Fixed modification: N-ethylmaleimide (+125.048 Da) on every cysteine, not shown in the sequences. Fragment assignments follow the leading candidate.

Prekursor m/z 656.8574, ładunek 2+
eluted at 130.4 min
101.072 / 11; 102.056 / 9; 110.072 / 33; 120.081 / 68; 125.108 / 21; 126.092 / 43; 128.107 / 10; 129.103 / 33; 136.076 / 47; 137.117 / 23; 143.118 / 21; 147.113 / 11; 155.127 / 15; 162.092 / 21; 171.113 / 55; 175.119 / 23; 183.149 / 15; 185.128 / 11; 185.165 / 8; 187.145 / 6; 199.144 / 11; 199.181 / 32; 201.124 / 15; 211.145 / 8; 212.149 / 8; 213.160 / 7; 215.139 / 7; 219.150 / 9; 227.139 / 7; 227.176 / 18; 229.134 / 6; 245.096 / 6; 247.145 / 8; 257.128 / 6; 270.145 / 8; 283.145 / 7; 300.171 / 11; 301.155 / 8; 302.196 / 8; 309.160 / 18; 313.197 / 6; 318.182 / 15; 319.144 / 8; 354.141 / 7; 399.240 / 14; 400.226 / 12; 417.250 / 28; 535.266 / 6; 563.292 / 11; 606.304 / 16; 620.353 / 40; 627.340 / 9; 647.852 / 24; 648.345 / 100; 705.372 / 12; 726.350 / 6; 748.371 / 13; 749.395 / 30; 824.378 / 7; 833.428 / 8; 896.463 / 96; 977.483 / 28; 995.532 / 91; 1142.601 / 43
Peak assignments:
precursor-NH3++: 648.35
y_7: 896.46
y_8: 995.53
imm(F): 120.08
b_1: 171.11
y_9: 1142.60
y_5: 620.35
y_6: 749.40
b_3: 417.25
precursor-H2O++: 647.85
y_1: 175.12
a_1: 143.12
b_2: 318.18
b_3-H2O: 399.24
b_3-NH3: 400.23
imm(Q): 101.07
y_9-NH3++: 563.29
b_2-H2O: 300.17
internal FV-CO: 219.15
imm(E): 102.06
b_2-NH3: 301.16
internal FV: 247.15
Ranked matches:
1) [+42.0106]-KFVFEGFLQR (fairly high)
Theoretical neutral mass: 1311.6976 Da
Intensity explained: 55%
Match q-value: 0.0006
Precursor neutral mass: 1311.700 Da
Order taken from the database: G6-Q9

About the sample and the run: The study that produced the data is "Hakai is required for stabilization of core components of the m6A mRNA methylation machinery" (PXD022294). Species sampled: Drosophila melanogaster. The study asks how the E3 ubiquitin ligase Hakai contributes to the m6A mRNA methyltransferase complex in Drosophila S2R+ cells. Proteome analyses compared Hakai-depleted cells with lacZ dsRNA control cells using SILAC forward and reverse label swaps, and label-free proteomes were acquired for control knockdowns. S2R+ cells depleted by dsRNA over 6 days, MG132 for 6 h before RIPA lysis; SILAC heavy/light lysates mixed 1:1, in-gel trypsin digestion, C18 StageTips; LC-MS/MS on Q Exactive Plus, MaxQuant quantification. Experimental condition: strain: S2R+; material: cells; silac mix: Hakai knockdown (heavy) vs lacZ control knockdown (light), forward. Enzymatic digestion was performed using trypsin. The instrument in this experiment was Q Exactive Plus; ions were fragmented by HCD.